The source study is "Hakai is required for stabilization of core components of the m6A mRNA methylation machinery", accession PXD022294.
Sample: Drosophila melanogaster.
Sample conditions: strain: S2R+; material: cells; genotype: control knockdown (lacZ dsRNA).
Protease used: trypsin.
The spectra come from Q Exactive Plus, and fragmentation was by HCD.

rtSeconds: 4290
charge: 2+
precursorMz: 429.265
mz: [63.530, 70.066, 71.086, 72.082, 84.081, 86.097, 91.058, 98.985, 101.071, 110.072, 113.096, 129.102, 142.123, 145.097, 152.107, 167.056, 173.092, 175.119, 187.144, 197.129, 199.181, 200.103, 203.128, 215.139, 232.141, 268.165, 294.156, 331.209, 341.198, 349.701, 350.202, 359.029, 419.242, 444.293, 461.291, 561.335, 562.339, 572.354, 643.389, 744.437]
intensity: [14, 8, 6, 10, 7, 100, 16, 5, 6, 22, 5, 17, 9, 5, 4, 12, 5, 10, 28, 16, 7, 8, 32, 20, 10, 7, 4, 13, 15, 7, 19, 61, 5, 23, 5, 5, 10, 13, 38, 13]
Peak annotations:
  72.082 immonium V
  86.097 immonium L/I
  101.071 immonium Q
  145.097 TA-CO internal
  173.092 TA internal
  175.119 y1
  187.144 a2
  197.129 b2-H2O
  200.103 AQ internal
  215.139 b2
  232.141 y2
  268.165 b3-H2O
  331.209 y3
  444.293 y4
  572.354 y5
  643.389 y6
  744.437 y7
Match: LTAQLVGR (confidence 99%)
Chemical formula: C37H68N12O11
Matched intensity: 52%
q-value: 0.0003
Source protein: RanBP21 (Ranbp21, Q9BP41)
Location: 1184-1191
Measured neutral mass: 856.515 Da
Order taken from the database: none